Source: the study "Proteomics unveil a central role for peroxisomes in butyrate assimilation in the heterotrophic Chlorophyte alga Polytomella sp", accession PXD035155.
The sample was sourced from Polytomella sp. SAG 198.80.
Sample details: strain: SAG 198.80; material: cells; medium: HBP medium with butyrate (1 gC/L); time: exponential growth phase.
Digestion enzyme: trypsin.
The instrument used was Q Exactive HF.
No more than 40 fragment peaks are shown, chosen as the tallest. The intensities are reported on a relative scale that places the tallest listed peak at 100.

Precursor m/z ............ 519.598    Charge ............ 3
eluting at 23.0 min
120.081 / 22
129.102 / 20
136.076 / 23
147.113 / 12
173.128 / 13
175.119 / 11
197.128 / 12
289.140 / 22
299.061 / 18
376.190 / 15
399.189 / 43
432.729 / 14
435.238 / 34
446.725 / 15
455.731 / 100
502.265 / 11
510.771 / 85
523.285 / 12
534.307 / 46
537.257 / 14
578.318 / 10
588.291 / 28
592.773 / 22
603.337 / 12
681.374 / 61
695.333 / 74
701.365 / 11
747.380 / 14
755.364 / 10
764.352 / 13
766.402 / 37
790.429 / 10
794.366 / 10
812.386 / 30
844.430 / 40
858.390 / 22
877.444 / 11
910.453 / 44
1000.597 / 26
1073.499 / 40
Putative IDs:
1) QLIEGGDYFVC[Carbamidomethyl]KK | confident
Molecular formula: C70H109N17O21S; Calculated monoisotopic mass: 1555.7705 Da; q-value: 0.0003; Source protein: Uncharacterized protein (PPAR00522_LOCUS13487, A0A6U0WT60); Observed mass: 1555.772 Da
Assigned peaks: Imm-F 120.081 | y(1)-H2O 129.102 | Imm-Y 136.076 | y(1) 147.113 | y(3) 435.238 | b(5)-H2O 523.285 | y(4) 534.307 | y(9)++ 537.257 | y(10)-H2O++ 592.773 | y(5) 681.374 | b(7)-H2O 695.333 | y(6) 844.430 | y(9) 1073.499